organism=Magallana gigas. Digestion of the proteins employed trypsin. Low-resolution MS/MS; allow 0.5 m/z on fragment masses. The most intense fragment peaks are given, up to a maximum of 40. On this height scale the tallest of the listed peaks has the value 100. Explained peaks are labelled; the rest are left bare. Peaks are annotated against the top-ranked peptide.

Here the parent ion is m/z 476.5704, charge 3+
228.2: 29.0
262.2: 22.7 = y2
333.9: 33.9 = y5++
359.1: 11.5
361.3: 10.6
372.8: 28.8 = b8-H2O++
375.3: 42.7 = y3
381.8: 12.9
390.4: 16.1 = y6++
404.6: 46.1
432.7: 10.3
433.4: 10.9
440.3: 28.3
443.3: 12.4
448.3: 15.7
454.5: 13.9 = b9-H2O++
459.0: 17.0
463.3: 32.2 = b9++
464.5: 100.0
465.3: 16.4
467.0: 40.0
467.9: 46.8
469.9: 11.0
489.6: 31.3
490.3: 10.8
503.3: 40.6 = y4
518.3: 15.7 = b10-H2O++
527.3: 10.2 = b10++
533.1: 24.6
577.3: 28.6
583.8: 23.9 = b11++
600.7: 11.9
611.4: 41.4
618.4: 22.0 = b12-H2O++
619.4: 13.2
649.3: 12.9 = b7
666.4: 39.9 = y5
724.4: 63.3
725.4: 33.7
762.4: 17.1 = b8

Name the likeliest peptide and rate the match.
TSAC[Carbamidomethyl]AGTLYQLSR
Confidence in the match: 0.99

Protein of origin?
Glutathione S-transferase 3, mitochondrial (A0A8W8KKF6), residues 89 to 101.

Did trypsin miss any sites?
None.

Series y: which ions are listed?
y2, y3, y4, y5 and y6.

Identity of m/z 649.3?
Assignment for m/z 649.3: b7, i.e. the first 7 residues (TSACAGT), charge 1+.